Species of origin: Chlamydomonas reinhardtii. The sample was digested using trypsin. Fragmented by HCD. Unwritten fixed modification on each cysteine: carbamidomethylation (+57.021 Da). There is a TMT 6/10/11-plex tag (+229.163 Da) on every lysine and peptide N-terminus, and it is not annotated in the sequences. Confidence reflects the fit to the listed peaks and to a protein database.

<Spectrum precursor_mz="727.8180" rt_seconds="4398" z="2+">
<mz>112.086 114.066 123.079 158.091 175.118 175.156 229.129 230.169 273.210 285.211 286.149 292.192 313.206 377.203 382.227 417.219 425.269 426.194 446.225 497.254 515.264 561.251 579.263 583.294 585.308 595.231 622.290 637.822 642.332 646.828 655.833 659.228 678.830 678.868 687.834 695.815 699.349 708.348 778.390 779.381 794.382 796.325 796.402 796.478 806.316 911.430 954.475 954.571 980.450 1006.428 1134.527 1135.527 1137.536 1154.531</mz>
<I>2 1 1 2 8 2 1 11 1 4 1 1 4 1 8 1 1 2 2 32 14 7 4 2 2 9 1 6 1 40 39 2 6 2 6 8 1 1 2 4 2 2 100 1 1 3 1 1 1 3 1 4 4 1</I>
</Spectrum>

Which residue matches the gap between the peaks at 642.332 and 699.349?
The gap equals 57.017 and corresponds to glycine (G), which has a residue mass of 57.021.

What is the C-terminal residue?
Arginine, written R.

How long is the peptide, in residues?
Number of residues: 13.

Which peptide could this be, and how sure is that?
#1 M(ox)S(ph)DPGGPAGGGAR (prob. 99%)

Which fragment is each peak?
imm. R-NH3 at 112.09, y1-NH3 at 158.09, y1 at 175.12, y2-NH3 at 229.13, intact tag at 230.17, y3-NH3 at 286.15, b1 at 377.20, y5 at 417.22, b2-H3PO4 at 446.23, b3-H3PO4 at 561.25, y7 at 585.31, b3-CH4SO at 595.23, y8 at 642.33, b3 at 659.23, prec-H3PO4++ at 678.83, prec-CH4SO++ at 695.82, y9 at 699.35, y10-NH3 at 779.38, y10 at 796.40, y11 at 911.43, y12-H3PO4 at 980.45

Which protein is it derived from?
Uncharacterized protein (CHLRE_11g479550v5, A0A2K3D8K9), residues 958 to 970.

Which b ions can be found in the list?
b1 and b3.

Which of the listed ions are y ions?
y1, y5, y7, y8, y9, y10 and y11.